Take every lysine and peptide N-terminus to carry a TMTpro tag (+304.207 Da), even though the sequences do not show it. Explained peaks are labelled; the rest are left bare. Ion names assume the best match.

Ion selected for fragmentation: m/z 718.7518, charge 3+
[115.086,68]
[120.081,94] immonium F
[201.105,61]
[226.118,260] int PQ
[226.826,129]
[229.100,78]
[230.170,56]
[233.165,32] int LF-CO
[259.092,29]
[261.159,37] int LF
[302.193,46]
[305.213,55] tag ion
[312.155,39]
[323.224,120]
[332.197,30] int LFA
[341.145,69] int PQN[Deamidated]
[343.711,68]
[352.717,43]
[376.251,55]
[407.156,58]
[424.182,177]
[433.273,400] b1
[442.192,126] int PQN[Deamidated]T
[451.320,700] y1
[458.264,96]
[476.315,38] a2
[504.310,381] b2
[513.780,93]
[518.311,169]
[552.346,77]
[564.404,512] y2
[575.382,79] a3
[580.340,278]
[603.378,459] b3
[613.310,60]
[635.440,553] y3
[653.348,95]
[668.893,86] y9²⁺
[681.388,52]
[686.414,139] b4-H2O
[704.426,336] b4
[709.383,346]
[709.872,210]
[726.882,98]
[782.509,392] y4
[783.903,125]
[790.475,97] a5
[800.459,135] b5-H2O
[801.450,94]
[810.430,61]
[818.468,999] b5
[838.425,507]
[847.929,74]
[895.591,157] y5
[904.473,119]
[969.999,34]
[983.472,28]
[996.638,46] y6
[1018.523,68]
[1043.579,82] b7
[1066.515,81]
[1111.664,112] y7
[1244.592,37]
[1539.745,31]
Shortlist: {"QAVTNPQN[Deamidated]TLFAIK": "99%"}
Chemical formula: C85[13C]14H162N20[15N]4O28 | Calculated mass: 2153.2341 Da | Precursor error: -0.3 ppm | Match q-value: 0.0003 | Residues whose order the peaks leave open: P6-Q7

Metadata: The digestion used trypsin. Which instrument? Orbitrap Fusion Lumos.